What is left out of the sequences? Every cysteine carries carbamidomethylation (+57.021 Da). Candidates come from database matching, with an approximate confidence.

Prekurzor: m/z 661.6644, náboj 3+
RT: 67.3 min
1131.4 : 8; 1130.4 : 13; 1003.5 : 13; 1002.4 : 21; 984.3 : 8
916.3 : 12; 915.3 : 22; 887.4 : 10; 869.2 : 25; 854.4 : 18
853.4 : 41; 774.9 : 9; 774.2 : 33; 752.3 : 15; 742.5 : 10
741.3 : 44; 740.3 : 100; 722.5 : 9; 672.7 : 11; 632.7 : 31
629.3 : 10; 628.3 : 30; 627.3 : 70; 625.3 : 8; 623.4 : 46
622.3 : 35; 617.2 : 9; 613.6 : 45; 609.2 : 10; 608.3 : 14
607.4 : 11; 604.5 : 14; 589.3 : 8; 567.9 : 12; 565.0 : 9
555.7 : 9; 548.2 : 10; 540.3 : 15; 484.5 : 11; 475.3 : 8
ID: DTSREYYSKIISTRTY 99%
Mods: none | Formula: C87H135N23O30 | Bond coverage: 9 of 15 | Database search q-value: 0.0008 | From protein: Biotin synthase (bio2, O59778) | Location: 173-188 | Taxon: Schizosaccharomyces pombe | Order not fixed by the main ion series: T2-E5, T13-Y16
Fragment annotation: 540.3 = y4; 627.3 = y5 +S; 740.3 = y6 +I; 853.4 = y7 +I; 623.4 = y15^3; 589.3 = b5; 752.3 = b6 +Y; 915.3 = b7 +Y; 1002.4 = b8 +S; 1130.4 = b9 +K; 622.3 = b10^2 +I; 722.5 = b12^2 +IS; 607.4 = y10-18^2; 628.3 = y5 13C; 741.3 = y6 13C; 854.4 = y7 13C; 916.3 = b7 13C; 1003.5 = b8 13C; 1131.4 = b9 13C

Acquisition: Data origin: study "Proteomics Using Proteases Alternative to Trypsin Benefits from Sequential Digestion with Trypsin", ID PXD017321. Source species: Schizosaccharomyces pombe OY26. Conditions of this sample: strain: oy26; material: whole cell lysate; extract: in-gel digest with AspN. The protease used was Asp-N. Spectra from LTQ Orbitrap Elite, fragmentation method CID. The fragment scans are low resolution (about ±0.5 m/z).